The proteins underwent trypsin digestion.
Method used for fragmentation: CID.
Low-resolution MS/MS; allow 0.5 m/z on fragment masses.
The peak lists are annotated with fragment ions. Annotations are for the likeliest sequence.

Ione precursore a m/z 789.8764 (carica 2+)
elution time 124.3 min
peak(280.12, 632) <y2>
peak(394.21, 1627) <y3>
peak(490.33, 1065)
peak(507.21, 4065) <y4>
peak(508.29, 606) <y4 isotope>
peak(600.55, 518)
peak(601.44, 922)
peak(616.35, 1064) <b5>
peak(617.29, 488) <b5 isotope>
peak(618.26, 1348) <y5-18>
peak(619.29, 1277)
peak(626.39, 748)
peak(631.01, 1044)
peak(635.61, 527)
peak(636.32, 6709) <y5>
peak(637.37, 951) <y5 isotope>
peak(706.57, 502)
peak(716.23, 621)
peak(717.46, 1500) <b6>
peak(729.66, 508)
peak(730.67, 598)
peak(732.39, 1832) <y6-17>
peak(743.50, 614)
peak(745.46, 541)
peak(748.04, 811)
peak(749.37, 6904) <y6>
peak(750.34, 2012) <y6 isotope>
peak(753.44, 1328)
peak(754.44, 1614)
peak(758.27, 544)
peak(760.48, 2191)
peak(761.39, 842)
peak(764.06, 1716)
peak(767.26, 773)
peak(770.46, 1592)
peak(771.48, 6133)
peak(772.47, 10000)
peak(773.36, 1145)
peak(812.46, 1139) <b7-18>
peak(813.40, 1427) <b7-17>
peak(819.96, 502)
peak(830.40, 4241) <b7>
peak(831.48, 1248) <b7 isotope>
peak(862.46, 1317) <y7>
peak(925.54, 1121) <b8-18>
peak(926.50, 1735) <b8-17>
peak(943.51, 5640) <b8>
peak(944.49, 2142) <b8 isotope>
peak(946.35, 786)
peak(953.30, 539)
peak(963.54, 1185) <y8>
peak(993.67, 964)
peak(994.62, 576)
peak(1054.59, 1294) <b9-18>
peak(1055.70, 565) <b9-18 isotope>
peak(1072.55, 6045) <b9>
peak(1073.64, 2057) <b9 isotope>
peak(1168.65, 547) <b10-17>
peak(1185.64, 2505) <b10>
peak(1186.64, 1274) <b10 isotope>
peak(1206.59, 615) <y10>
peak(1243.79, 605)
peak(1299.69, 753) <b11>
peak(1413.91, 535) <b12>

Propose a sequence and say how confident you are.
QMLDQTLLELNNM[+15.9949]
Match probability: 0.99

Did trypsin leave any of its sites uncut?
No, none.

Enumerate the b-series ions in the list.
b5, b6, b7, b8, b9, b10, b11 and b12.